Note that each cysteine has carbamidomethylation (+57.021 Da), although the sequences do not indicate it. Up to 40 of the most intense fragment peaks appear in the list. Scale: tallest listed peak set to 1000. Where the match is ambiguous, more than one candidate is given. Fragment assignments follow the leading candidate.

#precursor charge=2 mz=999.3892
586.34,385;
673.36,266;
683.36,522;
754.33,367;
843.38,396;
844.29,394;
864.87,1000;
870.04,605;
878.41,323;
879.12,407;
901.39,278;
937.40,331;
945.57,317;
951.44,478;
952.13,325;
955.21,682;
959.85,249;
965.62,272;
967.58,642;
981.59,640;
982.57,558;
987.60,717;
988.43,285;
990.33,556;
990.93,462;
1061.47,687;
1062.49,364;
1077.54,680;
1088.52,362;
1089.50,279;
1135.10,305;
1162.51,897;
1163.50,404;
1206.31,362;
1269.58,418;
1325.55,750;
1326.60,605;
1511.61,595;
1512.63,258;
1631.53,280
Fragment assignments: 683.36 -> y6, 754.33 -> y7 +A, 901.39 -> y8 +M(+15.99), 1061.47 -> y9 +C, 1162.51 -> y10 +T, 1325.55 -> y11 +Y, 1511.61 -> y13 +GE, 878.41 -> y15^2+ +DE, 673.36 -> b6, 937.40 -> b8 +YT, 1631.53 -> b14, 990.33 -> prec-H2O^2+, 1062.49 -> y9 iso1, 1163.50 -> y10 iso1, 1326.60 -> y11 iso1, 1512.63 -> y13 iso1
Proposed sequence: LEDEGEYTCM(+15.99)ASNDYGK
Probability: 99%
PTMs: oxidation on M10; Formula: C81H120N20O35S2; Explained intensity: 40%; Source protein: Titin (TTN, Q8WZ42); Protein positions: 3567-3583; Precursor neutral mass: 1996.764 Da; Order not fixed by the main ion series: L1-E2, D3-E4, G5-E6, S12-D14, Y15-K17

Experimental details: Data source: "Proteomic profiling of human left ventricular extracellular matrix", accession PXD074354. The sample is from Homo sapiens. Decellularized human left ventricular extracellular matrix, used as a scaffold for recellularized engineered heart tissues in cardiotoxicity testing, was profiled by proteomics to characterize its composition. Pooled matrix samples were extracted into guanidine-soluble and guanidine-insoluble fractions and analysed by LC-MS/MS. Recorded for this sample: material: decellularized left ventricular extracellular matrix (pooled). The peptides come from proteins digested with trypsin. Acquisition details: instrument LTQ Orbitrap, fragmentation CID. Fragment m/z values are accurate only to about 0.5.